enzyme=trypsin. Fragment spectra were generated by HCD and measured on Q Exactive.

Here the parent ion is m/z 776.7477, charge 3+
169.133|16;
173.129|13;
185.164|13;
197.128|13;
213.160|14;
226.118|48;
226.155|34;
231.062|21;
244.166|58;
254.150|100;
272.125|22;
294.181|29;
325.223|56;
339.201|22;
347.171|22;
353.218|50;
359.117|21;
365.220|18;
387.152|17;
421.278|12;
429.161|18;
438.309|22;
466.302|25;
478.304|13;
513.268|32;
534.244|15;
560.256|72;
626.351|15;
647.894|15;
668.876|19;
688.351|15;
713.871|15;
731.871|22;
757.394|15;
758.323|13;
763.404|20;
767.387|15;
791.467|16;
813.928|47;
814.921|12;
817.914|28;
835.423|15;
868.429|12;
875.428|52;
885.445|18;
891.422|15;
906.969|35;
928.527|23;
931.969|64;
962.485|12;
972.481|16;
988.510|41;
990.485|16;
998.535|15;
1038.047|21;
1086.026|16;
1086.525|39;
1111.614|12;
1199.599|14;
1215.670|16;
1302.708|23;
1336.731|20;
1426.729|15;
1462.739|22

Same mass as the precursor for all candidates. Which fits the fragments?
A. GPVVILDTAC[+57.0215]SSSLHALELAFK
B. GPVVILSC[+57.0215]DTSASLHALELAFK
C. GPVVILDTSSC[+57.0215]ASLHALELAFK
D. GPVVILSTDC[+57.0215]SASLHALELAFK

GPVVILDTAC[+57.0215]SSSLHALELAFK, option A.

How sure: very strong
Fragment annotation: 294.181 is y2 | 365.220 is y3 | 478.304 is y4 | 791.467 is y7 | 928.527 is y8 | 1215.670 is y11 | 1302.708 is y12 | 1462.739 is y13 | 731.871 is y13++ | 767.387 is y14++ | 817.914 is y15++ | 875.428 is y16++ | 931.969 is y17++ | 988.510 is y18++ | 1038.047 is y19++ | 254.150 is b3 | 353.218 is b4 | 466.302 is b5 | 1111.614 is y10-NH3 | 226.155 is a3 | 325.223 is a4 | 438.309 is a5